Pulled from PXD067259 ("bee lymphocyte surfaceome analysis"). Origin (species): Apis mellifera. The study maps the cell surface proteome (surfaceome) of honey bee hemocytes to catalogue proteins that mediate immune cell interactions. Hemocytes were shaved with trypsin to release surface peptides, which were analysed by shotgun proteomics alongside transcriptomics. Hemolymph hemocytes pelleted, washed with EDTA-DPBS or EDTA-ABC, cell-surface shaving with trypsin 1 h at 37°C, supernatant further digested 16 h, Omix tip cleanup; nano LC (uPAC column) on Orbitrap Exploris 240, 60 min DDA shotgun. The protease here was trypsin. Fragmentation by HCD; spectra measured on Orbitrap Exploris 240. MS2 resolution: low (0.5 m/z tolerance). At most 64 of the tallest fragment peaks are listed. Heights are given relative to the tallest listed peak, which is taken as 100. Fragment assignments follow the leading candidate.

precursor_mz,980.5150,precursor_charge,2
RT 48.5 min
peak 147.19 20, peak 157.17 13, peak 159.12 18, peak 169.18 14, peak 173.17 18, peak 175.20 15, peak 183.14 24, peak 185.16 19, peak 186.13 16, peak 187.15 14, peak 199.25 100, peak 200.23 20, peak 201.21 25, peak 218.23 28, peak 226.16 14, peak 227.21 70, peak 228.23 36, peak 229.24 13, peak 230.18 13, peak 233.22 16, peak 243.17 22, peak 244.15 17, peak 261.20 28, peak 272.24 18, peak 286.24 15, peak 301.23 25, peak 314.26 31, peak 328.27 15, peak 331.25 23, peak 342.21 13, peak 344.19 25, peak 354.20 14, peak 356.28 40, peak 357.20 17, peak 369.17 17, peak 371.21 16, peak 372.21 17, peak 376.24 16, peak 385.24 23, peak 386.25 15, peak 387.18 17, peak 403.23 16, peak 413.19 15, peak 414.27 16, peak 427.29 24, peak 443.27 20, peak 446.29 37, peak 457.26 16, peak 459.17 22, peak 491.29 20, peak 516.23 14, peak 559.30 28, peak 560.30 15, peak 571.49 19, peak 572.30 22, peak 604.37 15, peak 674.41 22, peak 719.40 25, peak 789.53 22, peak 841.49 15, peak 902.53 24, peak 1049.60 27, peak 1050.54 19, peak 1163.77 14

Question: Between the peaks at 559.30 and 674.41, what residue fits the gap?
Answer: For a gap of 115.11, the match is aspartate (D), with residue mass 115.03.

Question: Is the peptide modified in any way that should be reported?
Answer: No modifications to list.

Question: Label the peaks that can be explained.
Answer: 147.19 = y1 +K | 218.23 = y2 +A | 331.25 = y3 +I | 446.29 = y4 +D | 559.30 = y5 +I | 674.41 = y6 +D | 789.53 = y7 +D | 902.53 = y8 +I | 1049.60 = y9 +F | 227.21 = b2 +II | 356.28 = b3 +E | 427.29 = b4 +A | 314.26 = y3-NH3 | 199.25 = a2 | 328.27 = a3 | 1050.54 = y9 13C

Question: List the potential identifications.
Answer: IIEAADGQIFIDDIDIAK (prob. 0.99)

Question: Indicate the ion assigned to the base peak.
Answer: The m/z 199.25 peak is a2, meaning the first 2 residues (II), charge 1+, minus CO.

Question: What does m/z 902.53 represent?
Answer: The ion observed at m/z 902.53 is y8. It represents the last 8 residues (IDDIDIAK), charge 1+.

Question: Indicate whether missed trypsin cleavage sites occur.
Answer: Missed cleavages: none.